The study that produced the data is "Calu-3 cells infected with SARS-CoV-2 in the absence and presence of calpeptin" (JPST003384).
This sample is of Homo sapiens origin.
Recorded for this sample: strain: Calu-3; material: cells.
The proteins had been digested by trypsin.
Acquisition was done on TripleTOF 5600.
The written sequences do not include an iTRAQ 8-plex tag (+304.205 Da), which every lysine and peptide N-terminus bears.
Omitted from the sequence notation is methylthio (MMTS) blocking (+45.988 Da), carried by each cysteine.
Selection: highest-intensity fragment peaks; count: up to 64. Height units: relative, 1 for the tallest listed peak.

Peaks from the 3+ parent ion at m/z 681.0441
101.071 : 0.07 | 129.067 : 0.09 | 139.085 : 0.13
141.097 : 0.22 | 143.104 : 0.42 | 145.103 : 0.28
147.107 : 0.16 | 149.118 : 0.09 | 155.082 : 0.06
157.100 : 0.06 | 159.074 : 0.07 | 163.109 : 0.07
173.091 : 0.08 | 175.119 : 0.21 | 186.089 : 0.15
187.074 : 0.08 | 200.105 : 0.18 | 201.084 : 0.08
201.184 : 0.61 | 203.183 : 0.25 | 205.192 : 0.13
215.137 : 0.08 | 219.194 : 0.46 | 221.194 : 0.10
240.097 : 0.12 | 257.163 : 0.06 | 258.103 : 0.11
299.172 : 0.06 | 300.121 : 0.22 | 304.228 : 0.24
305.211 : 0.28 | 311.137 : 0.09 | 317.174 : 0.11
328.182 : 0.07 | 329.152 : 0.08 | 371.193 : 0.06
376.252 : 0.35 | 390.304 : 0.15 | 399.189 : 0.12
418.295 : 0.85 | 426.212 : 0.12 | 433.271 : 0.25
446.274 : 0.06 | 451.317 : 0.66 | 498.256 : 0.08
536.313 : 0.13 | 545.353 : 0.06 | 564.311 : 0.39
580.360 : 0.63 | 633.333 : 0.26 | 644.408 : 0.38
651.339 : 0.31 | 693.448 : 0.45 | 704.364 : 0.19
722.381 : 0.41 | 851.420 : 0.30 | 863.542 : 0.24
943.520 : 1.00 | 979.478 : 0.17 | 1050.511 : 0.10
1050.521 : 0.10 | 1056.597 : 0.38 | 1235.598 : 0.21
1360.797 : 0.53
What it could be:
- AGMSAEQAQGLLEK, probability 99%
Calculated monoisotopic mass: 2040.1135 Da; Precursor error: -1.5 ppm; Matched intensity: 38%; Cleavages seen: 13 of 13; Protein: Glutathione S-transferase kappa 1 (GSTK1, Q9Y2Q3); Position in protein: 145-158; Measured neutral mass: 2040.110 Da
Ion assignments: 451.317 -> y_1; 580.360 -> y_2; 693.448 -> y_3; 722.381 -> b_5; 564.311 -> b_3; 376.252 -> b_1; 651.339 -> b_4; 851.420 -> b_6; 305.211 -> cleaved tag; 633.333 -> b_4-H2O; 433.271 -> b_2; 863.542 -> y_5; 1235.598 -> b_10; 704.364 -> b_5-H2O; 979.478 -> b_7; 536.313 -> a_3; 1050.521 -> b_8; 101.071 -> immonium Q; 299.172 -> int QGL